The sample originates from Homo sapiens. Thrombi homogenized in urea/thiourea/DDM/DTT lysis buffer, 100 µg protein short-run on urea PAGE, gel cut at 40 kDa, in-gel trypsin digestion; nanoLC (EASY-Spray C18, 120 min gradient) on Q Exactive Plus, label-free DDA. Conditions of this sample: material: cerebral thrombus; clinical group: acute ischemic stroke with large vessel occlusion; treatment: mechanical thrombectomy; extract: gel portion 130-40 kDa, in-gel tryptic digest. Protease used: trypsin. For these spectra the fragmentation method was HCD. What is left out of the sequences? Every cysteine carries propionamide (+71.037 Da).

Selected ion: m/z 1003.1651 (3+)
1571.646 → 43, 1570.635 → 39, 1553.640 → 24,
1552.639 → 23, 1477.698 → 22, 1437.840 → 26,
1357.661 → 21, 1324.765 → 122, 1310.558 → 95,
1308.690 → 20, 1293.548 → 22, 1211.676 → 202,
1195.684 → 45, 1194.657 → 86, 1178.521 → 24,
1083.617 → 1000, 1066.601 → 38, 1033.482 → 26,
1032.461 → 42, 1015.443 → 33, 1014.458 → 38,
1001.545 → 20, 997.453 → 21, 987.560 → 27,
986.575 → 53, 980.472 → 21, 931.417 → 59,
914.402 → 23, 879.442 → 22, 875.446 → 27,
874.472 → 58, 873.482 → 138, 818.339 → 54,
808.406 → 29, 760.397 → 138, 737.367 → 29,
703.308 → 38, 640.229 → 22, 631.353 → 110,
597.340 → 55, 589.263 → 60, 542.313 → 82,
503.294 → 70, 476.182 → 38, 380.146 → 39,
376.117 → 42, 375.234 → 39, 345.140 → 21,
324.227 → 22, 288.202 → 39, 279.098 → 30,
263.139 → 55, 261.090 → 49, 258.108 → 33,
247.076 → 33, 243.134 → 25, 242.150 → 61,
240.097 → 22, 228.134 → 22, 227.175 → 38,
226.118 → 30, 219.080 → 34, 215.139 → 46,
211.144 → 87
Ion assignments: y2 +LR at 288.202 | y3 +S at 375.234 | y5 +GA at 503.294 | y6 +Q at 631.353 | y7 +E at 760.397 | y8 +L at 873.482 | y9 +L at 986.575 | y10 +P at 1083.617 | y10^2 at 542.313 | y11 +Q at 1211.676 | y12 +L at 1324.765 | y13 +I at 1437.840 | b2 +MS at 219.080 | b4 +EQ at 476.182 | b5 +L at 589.263 | b6 +N at 703.308 | b7 +D at 818.339 | b8 +L at 931.417 | b9 +T at 1032.461 | b11 +YD at 1310.558 | b13 +ME at 1570.635 | y10-NH3 at 1066.601 | y11-NH3 at 1194.657 | y11-H2O^2 at 597.340 | b8-NH3 at 914.402 | b9-H2O at 1014.458 | b9-NH3 at 1015.443 | b10-NH3 at 1178.521 | b11-NH3 at 1293.548 | b13-H2O at 1552.639 | b13-NH3 at 1553.640 | internal PL at 211.144 | internal LT at 215.139 | internal QP at 226.118 | internal IL at 227.175 | internal LN at 228.134 | internal EQ-H2O at 240.097 | internal QL at 242.150 | internal EI at 243.134 | internal DM at 247.076 | internal EQ at 258.108 | internal ME at 261.090 | internal YD at 279.098 | internal PLL at 324.227 | internal SEQ at 345.140 | internal DME at 376.117 | internal TYD at 380.146 | b13 isotope at 1571.646
Interpretation: MSEQLNDLTYDMEILQPLLEQGASLR, 0.99
Modified residues: none; Elemental formula: C129H211N33O45S2; Precursor mass error: +1.9 ppm; Matched intensity: 88%; Bonds covered: 19 of 25; Observed mass: 3006.473 Da